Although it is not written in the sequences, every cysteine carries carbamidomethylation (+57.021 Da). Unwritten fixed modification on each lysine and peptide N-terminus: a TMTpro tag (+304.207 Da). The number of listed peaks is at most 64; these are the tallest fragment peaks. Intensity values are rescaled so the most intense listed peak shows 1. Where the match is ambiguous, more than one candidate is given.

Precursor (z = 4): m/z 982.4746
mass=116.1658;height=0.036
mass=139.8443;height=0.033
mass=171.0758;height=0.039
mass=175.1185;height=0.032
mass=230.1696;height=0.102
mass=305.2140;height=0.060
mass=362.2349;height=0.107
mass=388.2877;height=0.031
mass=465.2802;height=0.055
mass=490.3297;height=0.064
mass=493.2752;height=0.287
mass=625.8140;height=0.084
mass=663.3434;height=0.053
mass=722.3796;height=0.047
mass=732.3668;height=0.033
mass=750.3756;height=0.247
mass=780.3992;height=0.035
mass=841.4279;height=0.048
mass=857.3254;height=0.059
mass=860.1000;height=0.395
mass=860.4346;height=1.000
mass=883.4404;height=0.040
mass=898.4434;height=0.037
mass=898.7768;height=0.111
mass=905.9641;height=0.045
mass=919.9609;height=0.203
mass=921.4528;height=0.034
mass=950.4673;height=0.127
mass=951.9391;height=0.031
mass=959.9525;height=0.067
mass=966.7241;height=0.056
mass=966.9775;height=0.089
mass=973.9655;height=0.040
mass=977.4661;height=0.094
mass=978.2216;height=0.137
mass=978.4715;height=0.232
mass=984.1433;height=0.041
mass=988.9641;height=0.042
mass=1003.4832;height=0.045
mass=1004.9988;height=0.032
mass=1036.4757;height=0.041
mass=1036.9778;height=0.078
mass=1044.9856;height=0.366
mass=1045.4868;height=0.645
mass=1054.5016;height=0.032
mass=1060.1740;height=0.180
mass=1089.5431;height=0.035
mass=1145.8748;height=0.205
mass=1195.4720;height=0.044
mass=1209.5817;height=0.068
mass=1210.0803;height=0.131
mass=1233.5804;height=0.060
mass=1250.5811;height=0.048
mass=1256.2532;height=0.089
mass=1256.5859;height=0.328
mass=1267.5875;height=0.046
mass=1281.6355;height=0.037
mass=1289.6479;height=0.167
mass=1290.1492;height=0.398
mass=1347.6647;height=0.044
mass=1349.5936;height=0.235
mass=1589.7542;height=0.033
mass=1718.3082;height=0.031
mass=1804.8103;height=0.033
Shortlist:
  GMP[Oxidation]GSP[Oxidation]GGP[Oxidation]GSDGKP[Oxidation]GPP[Oxidation]GSQGESGRP[Oxidation]GP[Oxidation]PGPSGPR (40%)
Annotation: 175.12 (y1+), 780.40 (y8+), 950.47 (y10+), 625.81 (y13++), 959.95 (y20++), 1044.99 (y22++), 1289.65 (y24++), 860.10 (y24+++), 898.44 (y25+++), 984.14 (y28+++), 362.23 (b1+), 493.28 (b2+), 663.34 (b4+), 750.38 (b5+), 977.47 (b8+), 1349.59 (b12+), 919.96 (b14++), 1005.00 (b16++), 1089.54 (y11-NH3+), 1804.81 (y19-NH3+), 1036.48 (y22-NH3++), 732.37 (b5-H2O+), 465.28 (a2+), 722.38 (a5+), 978.22 (prec-NH3++++), 305.21 (intact tag), 860.43 (y24+++ iso1), 898.78 (y25+++ iso1), 978.47 (prec-NH3++++ iso1), 1036.98 (y22-NH3++ iso1), 1045.49 (y22++ iso1), 1290.15 (y24++ iso1)

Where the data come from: The sample was prepared from Homo sapiens. Digestion protease: trypsin. Measured on Orbitrap Exploris 480 (HCD).